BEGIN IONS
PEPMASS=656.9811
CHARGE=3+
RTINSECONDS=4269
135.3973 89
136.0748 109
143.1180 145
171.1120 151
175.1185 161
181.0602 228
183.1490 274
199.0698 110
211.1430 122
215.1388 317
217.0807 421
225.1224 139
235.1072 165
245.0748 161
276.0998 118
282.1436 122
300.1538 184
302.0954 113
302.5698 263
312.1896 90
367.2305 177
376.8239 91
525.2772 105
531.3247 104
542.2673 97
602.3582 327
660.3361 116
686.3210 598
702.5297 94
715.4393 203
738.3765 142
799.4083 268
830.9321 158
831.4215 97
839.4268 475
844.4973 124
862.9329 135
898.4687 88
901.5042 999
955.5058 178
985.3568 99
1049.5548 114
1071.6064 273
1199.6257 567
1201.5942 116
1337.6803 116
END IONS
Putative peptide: DEGM[+15.9949]AIHPFGVLGSGYFR
How sure: 99%
Competing matches: nothing close
Modified residues: oxidation on M4
Elemental formula: C89H129N23O26S
Calculated mass: 1967.9200 Da
Backbone bonds with an ion: 9 of 17
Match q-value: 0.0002
Species: Aspergillus brasiliensis
Observed mass: 1967.921 Da
Labelled peaks: immonium Y = 136.0748, y(1) = 175.1185, a(2) = 217.0807, b(2) = 245.0748, internal-GM[+15.9949]A = 276.0998, b(3) = 302.0954, y(4) = 542.2673, y(12)-17^2 = 660.3361, y(6) = 686.3210, y(7) = 799.4083, y(16)-64^2 = 830.9321, y(16)^2 = 862.9329, y(8) = 898.4687, y(9) = 955.5058, y(11) = 1199.6257
Another precursor seems to contribute: EIGIGEIATVVGR/2 at m/z 657.38, with b(3) = 300.1538, y(5) = 531.3247, y(6) = 602.3582, y(7) = 715.4393, y(9) = 901.5042, y(11) = 1071.6064

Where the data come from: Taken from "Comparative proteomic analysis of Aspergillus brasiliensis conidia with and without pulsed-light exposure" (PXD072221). Source species: Aspergillus brasiliensis CBS 101740. Recorded for this sample: strain: CBS 101740; material: conidia; treatment: untreated control; dose: 0 J/cm2. Digestion: trypsin. Spectrometer: Q Exactive HF.